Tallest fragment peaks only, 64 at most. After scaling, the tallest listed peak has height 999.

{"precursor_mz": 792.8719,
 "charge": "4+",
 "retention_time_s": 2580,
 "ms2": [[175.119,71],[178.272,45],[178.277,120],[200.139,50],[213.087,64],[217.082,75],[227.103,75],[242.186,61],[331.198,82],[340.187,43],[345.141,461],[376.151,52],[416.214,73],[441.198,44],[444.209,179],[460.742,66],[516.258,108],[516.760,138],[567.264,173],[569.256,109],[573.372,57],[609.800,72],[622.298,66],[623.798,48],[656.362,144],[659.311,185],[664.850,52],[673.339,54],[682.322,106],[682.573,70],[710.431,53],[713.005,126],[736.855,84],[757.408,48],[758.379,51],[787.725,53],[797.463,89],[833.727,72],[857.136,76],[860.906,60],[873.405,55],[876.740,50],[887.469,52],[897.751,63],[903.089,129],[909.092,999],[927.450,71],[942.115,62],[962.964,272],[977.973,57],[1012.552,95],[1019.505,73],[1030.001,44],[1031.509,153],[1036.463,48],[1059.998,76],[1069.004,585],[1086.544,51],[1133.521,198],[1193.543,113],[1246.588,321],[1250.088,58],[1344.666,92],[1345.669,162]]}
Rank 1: TDQVPEINDW(ox)THC(cam)VETSQSQSHTLAIR (prob. 70%)
Measured neutral mass: 3167.458 Da
Peak labels:
m/z 175.119: y1
m/z 573.372: y5
m/z 710.431: y6
m/z 797.463: y7
m/z 1012.552: y9
m/z 664.850: y12(2+)
m/z 927.450: y16(2+)
m/z 977.973: y17(2+)
m/z 1193.543: y20(2+)
m/z 1250.088: y21(2+)
m/z 833.727: y21(3+)
m/z 876.740: y22(3+)
m/z 909.092: y23(3+)
m/z 942.115: y24(3+)
m/z 217.082: b2
m/z 345.141: b3
m/z 444.209: b4
m/z 416.214: a4
m/z 340.187: int(PEI)
m/z 569.256: int(PEIND)

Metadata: Protein digestion was performed with trypsin. Run on Orbitrap Fusion Lumos.